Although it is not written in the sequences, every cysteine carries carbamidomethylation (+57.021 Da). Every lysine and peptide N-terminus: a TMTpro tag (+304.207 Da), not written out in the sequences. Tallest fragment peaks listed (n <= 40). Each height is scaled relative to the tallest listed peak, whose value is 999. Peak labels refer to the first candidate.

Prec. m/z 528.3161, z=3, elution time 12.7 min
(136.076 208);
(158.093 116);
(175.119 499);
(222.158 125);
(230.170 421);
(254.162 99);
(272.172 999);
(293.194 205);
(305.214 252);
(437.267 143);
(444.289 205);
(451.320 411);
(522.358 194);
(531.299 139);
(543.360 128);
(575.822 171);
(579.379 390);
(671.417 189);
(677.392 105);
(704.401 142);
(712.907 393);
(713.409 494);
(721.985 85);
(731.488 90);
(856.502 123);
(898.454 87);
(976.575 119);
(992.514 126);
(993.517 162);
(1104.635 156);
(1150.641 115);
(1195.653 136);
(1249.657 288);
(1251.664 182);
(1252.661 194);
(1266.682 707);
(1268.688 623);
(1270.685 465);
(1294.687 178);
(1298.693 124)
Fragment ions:
451.320: y1 +K
522.358: y2 +A
579.379: y3 +G
437.267: b5^2
531.299: b7^2 +MG
543.360: b2-17
671.417: b3-17
856.502: b5-17
305.214: whole tag
Putative peptide: RVQANMGAK
Probability correct: 99%
Modifications: only the fixed ones; Calculated mass: 1581.9270 Da; Error: -0.4 ppm; Share of listed intensity explained: 20%; Bond coverage: 4 of 8; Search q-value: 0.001; From protein: Methylmalonate-semialdehyde/malonate-semialdehyde dehydrogenase [acylating], mitochondrial (Aldh6a1, Q02253); Residues: 279-287; Observed mass: 1581.926 Da

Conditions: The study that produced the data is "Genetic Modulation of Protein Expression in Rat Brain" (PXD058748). Species sampled: Rattus norvegicus. The sample: material: whole brain. Proteins were proteolysed with trypsin. Measured on Orbitrap Fusion (HCD).